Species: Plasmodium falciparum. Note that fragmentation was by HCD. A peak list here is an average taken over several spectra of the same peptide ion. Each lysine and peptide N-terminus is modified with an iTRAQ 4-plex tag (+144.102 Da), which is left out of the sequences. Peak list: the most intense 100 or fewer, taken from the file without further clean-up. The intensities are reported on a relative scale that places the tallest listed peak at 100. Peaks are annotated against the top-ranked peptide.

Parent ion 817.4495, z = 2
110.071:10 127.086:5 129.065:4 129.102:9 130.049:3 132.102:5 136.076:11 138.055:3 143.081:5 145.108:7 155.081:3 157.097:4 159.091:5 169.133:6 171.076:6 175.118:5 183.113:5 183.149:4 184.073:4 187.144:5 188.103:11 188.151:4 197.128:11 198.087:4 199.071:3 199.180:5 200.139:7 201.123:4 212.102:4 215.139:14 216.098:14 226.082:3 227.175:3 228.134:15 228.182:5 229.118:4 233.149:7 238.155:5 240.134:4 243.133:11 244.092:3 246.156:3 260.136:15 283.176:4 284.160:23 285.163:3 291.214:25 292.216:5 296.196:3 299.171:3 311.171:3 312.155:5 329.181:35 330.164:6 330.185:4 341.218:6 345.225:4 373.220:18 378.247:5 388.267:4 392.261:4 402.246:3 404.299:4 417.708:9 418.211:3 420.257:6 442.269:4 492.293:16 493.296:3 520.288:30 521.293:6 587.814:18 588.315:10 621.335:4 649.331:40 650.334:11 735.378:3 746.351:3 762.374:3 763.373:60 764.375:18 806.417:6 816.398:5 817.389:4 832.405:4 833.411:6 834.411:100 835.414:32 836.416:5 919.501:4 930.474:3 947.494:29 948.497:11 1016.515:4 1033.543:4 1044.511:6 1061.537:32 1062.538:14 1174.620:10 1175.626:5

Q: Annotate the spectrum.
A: [(132.102, "y1 +I"), (233.149, "y2 +T"), (260.136, "b1 +D"), (373.220, "b2 +L"), (520.288, "b3 +F"), (649.331, "b4 +E"), (763.373, "b5 +N"), (834.411, "b6 +A"), (947.494, "b7 +L"), (1061.537, "b8 +N"), (1174.620, "b9 +L"), (215.139, "y2-H2O"), (329.181, "y3-H2O"), (330.164, "y3-NH3"), (442.269, "y4-H2O"), (746.351, "b5-NH3"), (930.474, "b7-NH3"), (1044.511, "b8-NH3"), (345.225, "a2"), (492.293, "a3"), (621.335, "a4"), (735.378, "a5"), (806.417, "a6"), (919.501, "a7"), (1033.543, "a8"), (188.103, "int(NT-CO)"), (198.087, "int(NT-H2O)"), (199.180, "int(LI-CO)"), (200.139, "int(LN-CO)"), (216.098, "int(NT)"), (226.082, "int(EN-H2O)"), (227.175, "int(LI)"), (228.134, "int(LN)"), (244.092, "int(EN)"), (299.171, "int(NAL)"), (341.218, "int(LNL)"), (145.108, "whole tag"), (330.185, "y3-H2O M+1"), (493.296, "a3 M+1"), (521.293, "b3 M+1"), (650.334, "b4 M+1"), (764.375, "b5 M+1"), (835.414, "b6 M+1"), (836.416, "b6 M+2"), (948.497, "b7 M+1"), (1062.538, "b8 M+1"), (1175.626, "b9 M+1")]

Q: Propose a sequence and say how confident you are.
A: DLFENALNLINTI
Reliability: near certain
Runners-up: n/a

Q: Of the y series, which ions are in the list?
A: y1 and y2.